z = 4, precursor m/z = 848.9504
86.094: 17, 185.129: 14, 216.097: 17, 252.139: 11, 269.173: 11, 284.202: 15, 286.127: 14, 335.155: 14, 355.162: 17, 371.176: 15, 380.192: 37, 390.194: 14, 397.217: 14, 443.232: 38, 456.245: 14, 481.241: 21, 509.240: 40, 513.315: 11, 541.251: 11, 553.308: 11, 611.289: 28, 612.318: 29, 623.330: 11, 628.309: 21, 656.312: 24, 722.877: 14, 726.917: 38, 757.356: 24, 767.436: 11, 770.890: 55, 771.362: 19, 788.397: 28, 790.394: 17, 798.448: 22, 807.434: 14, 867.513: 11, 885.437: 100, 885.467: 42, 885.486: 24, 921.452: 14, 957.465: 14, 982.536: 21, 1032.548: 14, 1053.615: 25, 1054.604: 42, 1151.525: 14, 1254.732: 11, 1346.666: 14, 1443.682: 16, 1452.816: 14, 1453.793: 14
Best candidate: LGLAEQSVLAALSQAVSLTPPGQEFPPAMVDAGK, 0.90
Modifications: none
Theoretical neutral mass: 3391.7697 Da
Mass error: +0.8 ppm
Share of listed intensity explained: 44%
Bonds covered: 11 of 33
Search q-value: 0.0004
Source protein: DNA ligase 1 (LIG1, P18858)
Residues: 452-485
Identified fragments:
86.094: 17 <imm L/I>, 185.129: 14 <unknown>, 216.097: 17 <unknown>, 252.139: 11 <unknown>, 269.173: 11 <unknown>, 284.202: 15 <b3>, 286.127: 14 <unknown>, 335.155: 14 <unknown>, 355.162: 17 <unknown>, 371.176: 15 <unknown>, 380.192: 37 <unknown>, 390.194: 14 <y4>, 397.217: 14 <unknown>, 443.232: 38 <y9²⁺>, 456.245: 14 <unknown>, 481.241: 21 <unknown>, 509.240: 40 <internal PPGQE>, 513.315: 11 <unknown>, 541.251: 11 <unknown>, 553.308: 11 <unknown>, 611.289: 28 <internal PPAMVD>, 612.318: 29 <unknown>, 623.330: 11 <unknown>, 628.309: 21 <unknown>, 656.312: 24 <internal PPGQEF>, 722.877: 14 <unknown>, 726.917: 38 <unknown>, 757.356: 24 <unknown>, 767.436: 11 <unknown>, 770.890: 55 <y15²⁺>, 771.362: 19 <y8-NH3>, 788.397: 28 <y8>, 790.394: 17 <unknown>, 798.448: 22 <b8>, 807.434: 14 <unknown>, 867.513: 11 <unknown>, 885.437: 100 <y9>, 885.467: 42 <unknown>, 885.486: 24 <unknown>, 921.452: 14 <y18²⁺>, 957.465: 14 <unknown>, 982.536: 21 <unknown>, 1032.548: 14 <unknown>, 1053.615: 25 <b11>, 1054.604: 42 <unknown>, 1151.525: 14 <unknown>, 1254.732: 11 <unknown>, 1346.666: 14 <y13>, 1443.682: 16 <y14>, 1452.816: 14 <b15>, 1453.793: 14 <unknown>

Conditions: Sample: Homo sapiens. Digestion: trypsin. Analysis was carried out on TripleTOF 5600.